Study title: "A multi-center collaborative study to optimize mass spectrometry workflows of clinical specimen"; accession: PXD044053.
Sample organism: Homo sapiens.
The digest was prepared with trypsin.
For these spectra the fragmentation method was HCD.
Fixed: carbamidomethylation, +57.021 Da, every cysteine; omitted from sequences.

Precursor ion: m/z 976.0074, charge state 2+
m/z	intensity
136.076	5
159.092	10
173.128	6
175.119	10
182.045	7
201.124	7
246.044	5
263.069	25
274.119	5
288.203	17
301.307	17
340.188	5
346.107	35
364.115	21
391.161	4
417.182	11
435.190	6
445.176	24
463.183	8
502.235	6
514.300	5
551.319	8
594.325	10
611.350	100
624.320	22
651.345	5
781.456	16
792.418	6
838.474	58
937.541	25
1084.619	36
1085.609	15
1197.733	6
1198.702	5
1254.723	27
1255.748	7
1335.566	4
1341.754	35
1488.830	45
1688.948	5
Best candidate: DM[Oxidation]TVFSGLFVGGLPPELR (secure, 99%)
Modified residues: oxidation on M2
Calculated monoisotopic mass: 1949.9921 Da
Error: +4.2 ppm
Intensity explained: 78%
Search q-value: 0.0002
Residues whose order the peaks leave open: D1-M2, G7-L8, G12-L13, P15-E16
Annotation:
ion	m/z
internal-TV-CO	173.128
y1	175.119
internal-TV	201.124
b2	263.069
y2	288.203
internal-PEL	340.188
b3-H2O	346.107
b3	364.115
a4	435.190
b4-H2O	445.176
b4	463.183
y4	514.300
y5-NH3	594.325
y5	611.350
y7	781.456
y8	838.474
y9	937.541
y10	1084.619
y12	1254.723
y13	1341.754
y14	1488.830
y16	1688.948